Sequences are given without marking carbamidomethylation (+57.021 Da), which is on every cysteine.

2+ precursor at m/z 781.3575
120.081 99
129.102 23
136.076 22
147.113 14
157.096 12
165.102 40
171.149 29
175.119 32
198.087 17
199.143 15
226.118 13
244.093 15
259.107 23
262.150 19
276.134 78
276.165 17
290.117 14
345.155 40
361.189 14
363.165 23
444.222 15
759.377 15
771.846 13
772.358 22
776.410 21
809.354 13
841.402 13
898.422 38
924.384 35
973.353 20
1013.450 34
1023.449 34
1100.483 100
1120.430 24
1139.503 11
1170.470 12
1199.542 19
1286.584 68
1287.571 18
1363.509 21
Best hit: FQSVSN(+0.98)GTTSFETR
Confidence: 99%
Explained intensity: 57%
Bonds covered: 8 of 13
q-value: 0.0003
Order taken from the database: F1-Q2, T8-E12
What each peak is:
- imm(F), 120.081
- y1, 175.119
- b2-NH3, 259.107
- b2, 276.134
- y2, 276.165
- b3-H2O, 345.155
- b3, 363.165
- b4-H2O, 444.222
- precursor-H2O(2+), 772.358
- y7, 841.402
- y8, 898.422
- y9, 1013.450
- y10, 1100.483
- b11-H2O, 1139.503
- y11, 1199.542
- y12, 1286.584

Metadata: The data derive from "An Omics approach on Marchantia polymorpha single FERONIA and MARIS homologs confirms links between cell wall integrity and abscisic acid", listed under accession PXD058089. The origin of the sample is Marchantia polymorpha. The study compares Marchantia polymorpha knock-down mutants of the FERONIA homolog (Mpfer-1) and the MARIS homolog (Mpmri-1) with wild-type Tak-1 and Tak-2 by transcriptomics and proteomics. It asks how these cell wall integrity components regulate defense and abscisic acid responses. Digestion protease: trypsin. Data were collected with HCD fragmentation on Q Exactive Plus.